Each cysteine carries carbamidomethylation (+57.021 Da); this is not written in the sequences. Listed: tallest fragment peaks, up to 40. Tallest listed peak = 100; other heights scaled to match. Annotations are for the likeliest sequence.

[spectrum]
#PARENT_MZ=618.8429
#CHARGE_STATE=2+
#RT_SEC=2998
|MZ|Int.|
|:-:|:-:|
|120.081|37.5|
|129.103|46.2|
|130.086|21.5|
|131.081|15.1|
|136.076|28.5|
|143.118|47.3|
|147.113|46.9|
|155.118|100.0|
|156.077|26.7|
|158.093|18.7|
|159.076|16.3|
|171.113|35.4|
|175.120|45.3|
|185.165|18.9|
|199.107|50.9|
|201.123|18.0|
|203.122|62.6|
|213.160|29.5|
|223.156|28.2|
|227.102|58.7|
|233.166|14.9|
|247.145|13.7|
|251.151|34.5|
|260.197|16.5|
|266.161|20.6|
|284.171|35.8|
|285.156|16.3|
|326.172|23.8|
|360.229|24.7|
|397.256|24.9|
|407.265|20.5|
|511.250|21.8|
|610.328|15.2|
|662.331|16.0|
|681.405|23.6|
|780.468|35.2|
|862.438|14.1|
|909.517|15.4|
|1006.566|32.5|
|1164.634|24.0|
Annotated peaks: 129.103 -> y1-H2O, 130.086 -> y1-NH3, 147.113 -> y1, 203.122 -> a2, 266.161 -> y2-H2O, 284.171 -> y2, 285.156 -> int(VNA), 326.172 -> int(PEV), 397.256 -> y3, 511.250 -> int(PEVNA), 610.328 -> parent-NH3 2+, 681.405 -> y6, 780.468 -> y7, 909.517 -> y8, 1006.566 -> y9
Assignment: VMPEVNAVLHK
ID confidence: confident
Lower-ranked matches: none in contention
Mods: none
Precursor mass error: +1.3 ppm
Explained intensity: 37%
Cleavages seen: 7 of 10
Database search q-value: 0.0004
From protein: Glucose-6-phosphate isomerase (pgi, B4EYR8)
Location: 116-126
Taxon: Proteus mirabilis
Observed mass: 1235.671 Da

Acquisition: The study's record names Candida albicans and Proteus mirabilis HI4320. Proteolytic enzyme: trypsin. The mass spectrometer used for acquisition was Q Exactive HF.